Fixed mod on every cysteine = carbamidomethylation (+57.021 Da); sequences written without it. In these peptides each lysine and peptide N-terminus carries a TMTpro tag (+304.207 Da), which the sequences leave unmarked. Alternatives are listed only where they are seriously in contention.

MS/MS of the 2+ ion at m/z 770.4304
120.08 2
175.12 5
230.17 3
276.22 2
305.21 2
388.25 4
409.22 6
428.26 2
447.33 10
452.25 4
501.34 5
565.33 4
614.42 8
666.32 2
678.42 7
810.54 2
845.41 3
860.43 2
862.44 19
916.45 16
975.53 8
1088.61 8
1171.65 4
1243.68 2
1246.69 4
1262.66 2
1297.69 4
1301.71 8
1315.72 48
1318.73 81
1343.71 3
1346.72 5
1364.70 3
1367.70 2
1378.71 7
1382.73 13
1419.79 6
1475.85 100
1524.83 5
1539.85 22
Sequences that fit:
* M(ox)ILPVGAESFR: firm
Modified residues: oxidation on M1 | Elemental formula: C63[13C]7H115N15[15N]2O19S | Matched intensity: 24% | Bonds covered: 6 of 10 | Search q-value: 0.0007 | Source protein: Gamma-enolase (Eno2, P07323) | Location: 169-179 | Cleavage: one end was not made by the enzyme | Residues the ladder does not order: P4-V5, G6-E8, S9-F10
Labelled peaks: 175.12 is y1, 409.22 is y3, 666.32 is y6, 862.44 is y8, 975.53 is y9, 1088.61 is y10, 452.25 is b1, 565.33 is b2, 678.42 is b3, 845.41 is y8-NH3, 501.34 is b2-CH4SO, 614.42 is b3-CH4SO, 810.54 is b5-CH4SO, 1539.85 is precursor, 120.08 is imm(F), 305.21 is cleaved tag

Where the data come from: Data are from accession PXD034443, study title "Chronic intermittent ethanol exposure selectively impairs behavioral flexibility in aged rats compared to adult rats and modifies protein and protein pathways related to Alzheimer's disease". The material is from Rattus norvegicus. The sample: material: hippocampus; time: aged (70 weeks old at start); tmt mix: ethanol gavage and water gavage rats; fraction: 7. The protease here was trypsin. Instrument used: Q Exactive HF.